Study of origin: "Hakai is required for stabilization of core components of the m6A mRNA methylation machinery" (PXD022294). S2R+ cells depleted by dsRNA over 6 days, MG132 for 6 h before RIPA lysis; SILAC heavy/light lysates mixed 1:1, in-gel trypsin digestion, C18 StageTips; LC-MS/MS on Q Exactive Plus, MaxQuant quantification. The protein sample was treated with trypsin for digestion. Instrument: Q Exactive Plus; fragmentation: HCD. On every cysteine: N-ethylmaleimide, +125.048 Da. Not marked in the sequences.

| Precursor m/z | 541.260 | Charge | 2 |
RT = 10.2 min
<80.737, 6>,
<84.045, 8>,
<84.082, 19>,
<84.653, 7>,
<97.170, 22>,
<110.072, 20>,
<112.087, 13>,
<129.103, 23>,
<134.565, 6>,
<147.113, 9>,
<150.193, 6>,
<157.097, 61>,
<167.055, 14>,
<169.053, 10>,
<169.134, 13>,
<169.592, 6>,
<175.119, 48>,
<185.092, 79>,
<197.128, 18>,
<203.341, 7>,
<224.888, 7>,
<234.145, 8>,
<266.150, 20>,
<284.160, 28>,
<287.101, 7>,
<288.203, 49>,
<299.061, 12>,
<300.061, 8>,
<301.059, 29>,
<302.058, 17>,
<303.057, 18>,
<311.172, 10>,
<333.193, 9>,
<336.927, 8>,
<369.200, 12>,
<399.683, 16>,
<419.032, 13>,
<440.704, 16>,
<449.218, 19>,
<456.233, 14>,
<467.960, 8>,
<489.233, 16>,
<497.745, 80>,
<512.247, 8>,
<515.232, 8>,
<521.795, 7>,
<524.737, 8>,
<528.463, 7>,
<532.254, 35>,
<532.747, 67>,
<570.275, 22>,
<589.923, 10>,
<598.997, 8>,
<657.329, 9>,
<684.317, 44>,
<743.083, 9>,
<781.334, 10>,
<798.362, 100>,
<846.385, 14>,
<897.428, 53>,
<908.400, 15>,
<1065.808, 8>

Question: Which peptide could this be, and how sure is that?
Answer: SPVNNNSGHR
ID confidence: firm, 99%

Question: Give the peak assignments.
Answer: y1 (175.119), y3 (369.200), y4 (456.233), y5 (570.275), y6 (684.317), y7 (798.362), y7++ (399.683), y8 (897.428), y8++ (449.218), y9++ (497.745), b2 (185.092), b3 (284.160), b5 (512.247), y7-NH3 (781.334), y8-NH3++ (440.704), y9-NH3++ (489.233), b3-H2O (266.150), a2 (157.097), precursor-H2O++ (532.254), precursor-NH3++ (532.747), PV-CO internal (169.134), PV internal (197.128), PVN internal (311.172), imm(H) (110.072), imm(R-NH3) (112.087)

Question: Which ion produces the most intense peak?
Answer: The identity of the m/z 798.362 peak is y7: the last 7 residues (NNNSGHR), charge 1+.

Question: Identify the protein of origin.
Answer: NudC domain-containing protein 1 (HSP20, Q9VYT5), residues 161 to 170.

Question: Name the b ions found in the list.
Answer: b2, b3 and b5.

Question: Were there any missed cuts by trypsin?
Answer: None present.